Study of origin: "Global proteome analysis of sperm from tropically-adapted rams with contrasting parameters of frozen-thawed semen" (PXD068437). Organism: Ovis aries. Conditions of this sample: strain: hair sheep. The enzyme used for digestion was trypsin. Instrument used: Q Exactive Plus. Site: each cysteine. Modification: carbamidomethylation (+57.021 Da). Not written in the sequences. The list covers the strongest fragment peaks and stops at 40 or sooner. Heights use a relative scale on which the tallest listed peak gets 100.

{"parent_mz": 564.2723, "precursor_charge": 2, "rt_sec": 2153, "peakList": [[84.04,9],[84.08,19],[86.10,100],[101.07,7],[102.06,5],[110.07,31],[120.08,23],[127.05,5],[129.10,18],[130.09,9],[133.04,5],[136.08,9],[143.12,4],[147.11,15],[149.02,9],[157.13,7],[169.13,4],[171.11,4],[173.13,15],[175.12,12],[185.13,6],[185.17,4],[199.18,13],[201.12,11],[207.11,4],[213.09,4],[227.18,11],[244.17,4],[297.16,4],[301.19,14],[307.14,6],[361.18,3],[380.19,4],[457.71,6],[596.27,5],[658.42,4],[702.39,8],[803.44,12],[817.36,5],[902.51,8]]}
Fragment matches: 84.08: Imm-K-NH3; 86.10: Imm-L/I; 120.08: Imm-F; 129.10: y(1)-H2O; 130.09: y(1)-NH3; 147.11: y(1); 173.13: a(2); 201.12: b(2); 244.17: y(2); 301.19: y(3)
Best candidate: ISSSFSW(+31.99)GPK
Est. probability: 35%